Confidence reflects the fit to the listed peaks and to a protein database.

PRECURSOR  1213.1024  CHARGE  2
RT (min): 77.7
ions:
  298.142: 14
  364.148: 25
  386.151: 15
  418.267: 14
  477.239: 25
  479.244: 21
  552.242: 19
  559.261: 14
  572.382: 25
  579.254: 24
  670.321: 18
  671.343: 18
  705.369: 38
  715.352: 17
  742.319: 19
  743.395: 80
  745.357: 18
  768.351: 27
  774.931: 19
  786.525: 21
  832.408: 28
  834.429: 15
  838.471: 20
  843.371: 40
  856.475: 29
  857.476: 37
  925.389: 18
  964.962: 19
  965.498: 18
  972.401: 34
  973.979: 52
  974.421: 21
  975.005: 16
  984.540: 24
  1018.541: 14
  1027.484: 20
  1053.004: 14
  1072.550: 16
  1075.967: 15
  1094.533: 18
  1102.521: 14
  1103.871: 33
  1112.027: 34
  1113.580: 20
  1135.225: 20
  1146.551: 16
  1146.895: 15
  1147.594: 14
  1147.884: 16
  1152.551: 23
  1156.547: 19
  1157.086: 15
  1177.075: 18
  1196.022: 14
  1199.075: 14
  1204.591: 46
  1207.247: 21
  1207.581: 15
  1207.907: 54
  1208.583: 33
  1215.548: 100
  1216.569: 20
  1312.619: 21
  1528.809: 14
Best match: TKEAAEILQELQVETYGTMDR, probability 90%
Molecular formula: C103H169N27O38S; Monoisotopic mass: 2424.1843 Da; Precursor error: +2.5 ppm; Intensity explained: 23%; Bond coverage: 8 of 20; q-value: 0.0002; Order taken from the database: T1-I7, L11-V13, G17-R21
Ion assignments: b7 = 743.395 | precursor-NH3²⁺ = 1204.591 | y7 = 843.371 | y8 = 972.401 | b8 = 856.475 | y5 = 579.254 | b9 = 984.540 | y11 = 1312.619 | b8-H2O = 838.471 | b10 = 1113.580 | y6 = 742.319

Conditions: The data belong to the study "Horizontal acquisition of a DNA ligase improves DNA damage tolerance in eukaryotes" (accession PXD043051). Sample origin: Adineta vaga. The sample: material: whole animal soluble protein extract. Proteolytic enzyme: trypsin. The instrument used was timsTOF Pro.